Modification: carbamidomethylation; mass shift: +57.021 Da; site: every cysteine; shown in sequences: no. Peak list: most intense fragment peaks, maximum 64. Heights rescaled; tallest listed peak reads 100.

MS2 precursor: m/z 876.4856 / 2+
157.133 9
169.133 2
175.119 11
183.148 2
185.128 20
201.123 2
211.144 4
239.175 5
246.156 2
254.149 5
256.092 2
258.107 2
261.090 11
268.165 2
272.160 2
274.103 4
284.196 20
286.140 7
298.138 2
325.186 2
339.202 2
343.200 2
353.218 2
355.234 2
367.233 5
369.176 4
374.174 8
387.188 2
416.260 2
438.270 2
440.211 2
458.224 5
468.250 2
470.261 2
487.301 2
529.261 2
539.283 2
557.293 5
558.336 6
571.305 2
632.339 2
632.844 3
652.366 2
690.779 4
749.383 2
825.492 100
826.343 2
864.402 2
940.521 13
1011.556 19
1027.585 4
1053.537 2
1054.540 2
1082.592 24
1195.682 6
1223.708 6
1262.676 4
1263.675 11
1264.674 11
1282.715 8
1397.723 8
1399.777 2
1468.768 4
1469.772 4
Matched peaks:
175.12 y1
246.16 y2
416.26 y4
487.30 y5
558.34 y6
825.49 y9
940.52 y10
1011.56 y11
1082.59 y12
1195.68 y13
1282.72 y14
1468.77 y16
185.13 b2
284.20 b3
355.23 b4
470.26 b5
557.29 b6
539.28 b6-H2O
652.37 b7-H2O
157.13 a2
201.12 internal SL
254.15 internal SLA-H2O
256.09 internal ADS-H2O
258.11 internal AAD
268.17 internal PGI
272.16 internal SLA
274.10 internal ADS
286.14 internal VAD
339.20 internal PGIA
343.20 internal SLAA
387.19 internal ADSL
1469.77 y16 M+1
Candidate sequences:
- ALVADSLAADPGIAAGIAR: 0.99
PTMs: none
Formula: C76H130N22O25
Monoisotopic mass: 1750.9577 Da
Error: -0.6 ppm
Share of listed intensity explained: 71%
Backbone bonds with an ion: 14 of 18
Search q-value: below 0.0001
Taxon: Ruegeria pomeroyi
Observed mass: 1750.957 Da
Order not shown by the fragments: A1-L2, P11-I13, G16-I17

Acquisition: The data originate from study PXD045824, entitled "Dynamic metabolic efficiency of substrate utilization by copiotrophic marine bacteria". Species listed for the study: Alteromonas macleodii and Ruegeria pomeroyi DSS-3. The sample: strain: DSS-3; material: cells; medium: acetate. Digestion enzyme: trypsin. Recorded on Orbitrap Fusion.